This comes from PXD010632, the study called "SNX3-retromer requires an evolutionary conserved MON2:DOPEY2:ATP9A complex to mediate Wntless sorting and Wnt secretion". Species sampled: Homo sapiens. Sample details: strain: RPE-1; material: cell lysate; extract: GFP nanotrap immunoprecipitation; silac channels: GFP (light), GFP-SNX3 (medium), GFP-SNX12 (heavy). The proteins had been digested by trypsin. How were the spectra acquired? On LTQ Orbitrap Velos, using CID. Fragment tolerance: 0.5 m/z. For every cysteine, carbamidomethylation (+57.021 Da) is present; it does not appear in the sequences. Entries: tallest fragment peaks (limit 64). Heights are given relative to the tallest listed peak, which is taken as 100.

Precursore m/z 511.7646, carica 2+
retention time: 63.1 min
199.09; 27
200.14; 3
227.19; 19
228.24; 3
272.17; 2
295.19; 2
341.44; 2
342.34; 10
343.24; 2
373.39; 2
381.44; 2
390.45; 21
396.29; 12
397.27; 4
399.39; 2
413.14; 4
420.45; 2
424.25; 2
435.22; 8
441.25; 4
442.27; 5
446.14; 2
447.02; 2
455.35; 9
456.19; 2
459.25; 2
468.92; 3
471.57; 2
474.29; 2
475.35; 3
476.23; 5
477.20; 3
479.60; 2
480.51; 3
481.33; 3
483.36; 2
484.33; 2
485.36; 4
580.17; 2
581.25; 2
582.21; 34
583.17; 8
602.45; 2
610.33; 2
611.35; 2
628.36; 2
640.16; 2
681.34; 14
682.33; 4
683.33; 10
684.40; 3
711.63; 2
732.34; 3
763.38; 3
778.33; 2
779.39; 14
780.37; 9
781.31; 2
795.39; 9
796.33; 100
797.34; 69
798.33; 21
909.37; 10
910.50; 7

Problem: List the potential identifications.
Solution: ILDVM(+15.99)YSR(+10.01) (prob. 99%)

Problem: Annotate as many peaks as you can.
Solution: 796.33 (y6+), 582.21 (y4+), 199.09 (a2+), 227.19 (b2+), 681.34 (y5+), 779.39 (y6-NH3+), 909.37 (y7+), 342.34 (b3+), 455.35 (y7++), 435.22 (y3+), 583.17 (y4+ iso1), 682.33 (y5+ iso1), 441.25 (b4+), 272.17 (y2+), 778.33 (y6-H2O+)

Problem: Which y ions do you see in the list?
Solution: y2, y3, y4, y5, y6 and y7.

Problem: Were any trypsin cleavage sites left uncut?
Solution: It has none.

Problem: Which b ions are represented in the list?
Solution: b2, b3 and b4.